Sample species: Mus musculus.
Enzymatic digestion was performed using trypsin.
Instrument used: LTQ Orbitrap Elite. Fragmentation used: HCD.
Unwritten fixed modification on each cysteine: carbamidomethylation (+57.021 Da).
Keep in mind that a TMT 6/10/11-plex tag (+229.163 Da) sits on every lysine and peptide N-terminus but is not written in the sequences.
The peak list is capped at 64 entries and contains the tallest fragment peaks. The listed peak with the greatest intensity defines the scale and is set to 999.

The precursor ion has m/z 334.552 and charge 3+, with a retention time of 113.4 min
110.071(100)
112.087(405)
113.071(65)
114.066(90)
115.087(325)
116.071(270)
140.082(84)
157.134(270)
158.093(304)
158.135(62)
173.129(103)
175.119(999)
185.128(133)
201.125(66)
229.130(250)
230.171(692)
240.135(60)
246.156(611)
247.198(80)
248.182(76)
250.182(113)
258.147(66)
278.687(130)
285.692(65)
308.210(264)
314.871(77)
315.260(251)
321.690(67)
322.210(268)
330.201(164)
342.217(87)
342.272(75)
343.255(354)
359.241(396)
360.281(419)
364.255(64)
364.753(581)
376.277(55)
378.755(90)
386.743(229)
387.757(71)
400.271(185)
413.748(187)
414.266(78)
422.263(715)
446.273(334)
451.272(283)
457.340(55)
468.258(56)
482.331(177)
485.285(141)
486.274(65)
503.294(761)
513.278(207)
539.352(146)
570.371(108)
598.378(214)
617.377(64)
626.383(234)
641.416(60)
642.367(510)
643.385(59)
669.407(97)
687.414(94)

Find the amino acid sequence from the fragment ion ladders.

The precursor ion at m/z 334.552 carries charge 3+, so its neutral mass is 1000.634 Da.

y series, read from the C-terminus, beginning at water plus a proton (19.018):
y1 175.119: +156.101 = R
y2 246.156: +71.037 = A
y3 359.241: +113.085 = L/I
y4 446.273: +87.032 = S
y5 503.294: +57.021 = G
From the final y ion to the full peptide (MH+): 498.35 = a gap (could be L/I + R, after taking off the terminal +229.16, in either order)

From these steps alone: {498.35}GSLAR. Mass does not tell L from I, so L stands for either.

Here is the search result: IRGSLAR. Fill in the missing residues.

498.35 Da is [TMT6plex]-IR, whose residues add up to 498.348.
The peptide's calculated mass is 1000.634 Da.

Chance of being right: 99%
Labelled peaks: 112.087 [Imm-R-NH3]; 157.134 [int(LA-CO)]; 158.093 [y1-NH3]; 158.135 [int(LA-CO) M+1]; 173.129 [int(SL-CO)]; 175.119 [y1]; 185.128 [int(LA)]; 201.125 [int(SL)]; 229.130 [y2-NH3]; 230.171 [cleaved tag]; 240.135 [int(GSL-H2O)]; 246.156 [y2]; 250.182 [b2++]; 258.147 [int(GSL)]; 315.260 [a1]; 321.690 [y6-NH3++]; 322.210 [b4++]; 330.201 [y6++]; 342.217 [y3-NH3]; 343.255 [b1]; 359.241 [y3]; 378.755 [b5++]; 414.266 [b6++]; 446.273 [y4]; 482.331 [b2-NH3]; 485.285 [y5-H2O]; 503.294 [y5]; 539.352 [b3-NH3]; 626.383 [b4-NH3]; 642.367 [y6-NH3]